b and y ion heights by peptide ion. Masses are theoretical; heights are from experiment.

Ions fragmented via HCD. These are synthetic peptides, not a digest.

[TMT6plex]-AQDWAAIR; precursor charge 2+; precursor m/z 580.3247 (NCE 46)
175.119 / 63% (y1) | 288.203 / 6% (y2) | 301.207 / 20% (b1) | 359.240 / 6% (y3) | 429.266 / 17% (b2)
430.277 / 9% (y4) | 544.293 / 100% (b3) | 616.357 / 49% (y5) | 730.372 / 30% (b4) | 731.383 / 9% (y6)
801.409 / 23% (b5) | 859.442 / 3% (y7) | 872.446 / 5% (b6)

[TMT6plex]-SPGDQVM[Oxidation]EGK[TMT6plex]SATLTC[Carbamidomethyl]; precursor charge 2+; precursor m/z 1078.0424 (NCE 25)
280.096 / 4% (y2) | 317.202 / 59% (b1) | 393.180 / 3% (y3) | 586.303 / 100% (b4) | 652.297 / 4% (y6)
714.362 / 3% (b5) | 752.398 / 18% (b10(2+)) | 795.914 / 13% (b11(2+)) | 813.430 / 10% (b6) | 831.432 / 30% (b12(2+))
881.956 / 27% (b13(2+)) | 919.945 / 77% (y15(2+)) | 938.498 / 62% (b14(2+)) | 960.466 / 5% (b7) | 989.022 / 76% (b15(2+))
1066.576 / 24% (y8) | 1089.508 / 12% (b8) | 1569.781 / 12% (y12)

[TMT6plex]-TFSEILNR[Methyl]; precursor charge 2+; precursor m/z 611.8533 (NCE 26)
189.135 / 100% (y1) | 303.178 / 10% (y2) | 331.218 / 55% (b1) | 478.286 / 27% (b2) | 529.346 / 59% (y4)
694.361 / 76% (b4) | 745.420 / 10% (y6) | 807.445 / 56% (b5) | 892.489 / 52% (y7) | 920.529 / 62% (b6)
1034.572 / 54% (b7)

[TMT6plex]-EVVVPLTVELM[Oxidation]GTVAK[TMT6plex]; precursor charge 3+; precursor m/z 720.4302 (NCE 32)
376.276 / 31% (y1) | 426.247 / 3% (y6(2+)) | 447.313 / 77% (y2) | 458.281 / 3% (b2) | 546.381 / 30% (y3)
557.350 / 12% (b3) | 647.429 / 17% (y4) | 656.418 / 100% (b4) | 704.450 / 64% (y5) | 753.471 / 3% (b5)
851.486 / 22% (y6) | 866.555 / 23% (b6) | 964.570 / 5% (y7) | 967.603 / 26% (b7) | 1093.612 / 7% (y8)
1195.714 / 26% (b9) | 1308.798 / 11% (b10)

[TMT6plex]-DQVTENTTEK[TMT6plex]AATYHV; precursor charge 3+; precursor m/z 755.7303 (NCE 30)
255.145 / 99% (y2) | 345.197 / 19% (b1) | 418.208 / 14% (y3) | 473.256 / 15% (b2) | 519.256 / 11% (y4)
572.324 / 19% (b3) | 590.293 / 8% (y5) | 661.330 / 5% (y6) | 673.372 / 14% (b4) | 675.367 / 4% (y10(2+))
732.388 / 3% (y11(2+)) | 802.414 / 22% (b5) | 802.930 / 36% (b10(2+)) | 838.449 / 42% (b11(2+)) | 873.967 / 53% (b12(2+))
916.457 / 21% (b6) | 924.491 / 100% (b13(2+)) | 1006.023 / 85% (b14(2+)) | 1118.553 / 4% (b8) | 1247.595 / 4% (b9)
1248.679 / 4% (y9)

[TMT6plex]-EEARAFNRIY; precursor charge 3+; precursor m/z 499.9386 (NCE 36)
182.081 / 50% (y1) | 358.200 / 33% (b4(2+)) | 359.213 / 49% (b1) | 393.719 / 14% (b5(2+)) | 451.266 / 12% (y3)
467.253 / 31% (b6(2+)) | 488.255 / 99% (b2) | 505.780 / 100% (y8(2+)) | 524.275 / 38% (b7(2+)) | 559.292 / 24% (b3)
565.309 / 28% (y4) | 570.301 / 28% (y9(2+)) | 712.378 / 58% (y5) | 783.415 / 68% (y6)